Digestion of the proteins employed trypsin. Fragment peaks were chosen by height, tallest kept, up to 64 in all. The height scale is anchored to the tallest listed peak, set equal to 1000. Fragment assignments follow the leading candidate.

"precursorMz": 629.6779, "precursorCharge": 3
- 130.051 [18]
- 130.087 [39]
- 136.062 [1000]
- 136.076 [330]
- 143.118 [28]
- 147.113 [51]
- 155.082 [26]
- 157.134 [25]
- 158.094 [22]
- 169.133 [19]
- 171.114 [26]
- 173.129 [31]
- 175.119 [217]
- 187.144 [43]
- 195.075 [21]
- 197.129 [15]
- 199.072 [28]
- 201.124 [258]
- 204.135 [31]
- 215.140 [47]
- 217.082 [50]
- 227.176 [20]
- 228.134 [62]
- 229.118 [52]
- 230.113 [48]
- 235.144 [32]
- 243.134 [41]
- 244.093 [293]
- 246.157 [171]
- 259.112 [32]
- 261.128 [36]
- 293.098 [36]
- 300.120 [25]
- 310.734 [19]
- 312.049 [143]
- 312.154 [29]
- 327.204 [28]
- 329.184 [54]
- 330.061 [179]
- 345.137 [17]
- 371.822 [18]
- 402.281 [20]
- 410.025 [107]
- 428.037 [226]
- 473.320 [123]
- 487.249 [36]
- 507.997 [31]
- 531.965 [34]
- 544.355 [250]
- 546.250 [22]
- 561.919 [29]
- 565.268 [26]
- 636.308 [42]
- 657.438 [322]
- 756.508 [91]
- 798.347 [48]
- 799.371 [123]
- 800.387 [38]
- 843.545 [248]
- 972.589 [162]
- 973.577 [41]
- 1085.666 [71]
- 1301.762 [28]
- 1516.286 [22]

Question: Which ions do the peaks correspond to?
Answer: {"657.438": "y6", "244.093": "b3", "544.355": "y5", "843.545": "y8", "175.119": "y1", "972.589": "y9", "473.320": "y4", "756.508": "y7", "1085.666": "y10", "1301.762": "y12", "158.094": "y1-NH3", "402.281": "y3"}

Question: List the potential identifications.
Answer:
1. AGDLTQSEIESVIAAVKR [secure, 99%]

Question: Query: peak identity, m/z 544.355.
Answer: The m/z 544.355 peak is y5, meaning the last 5 residues (AAVKR), charge 1+.

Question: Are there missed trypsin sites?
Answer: Yes, 1: after K17.

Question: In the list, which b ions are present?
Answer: b3.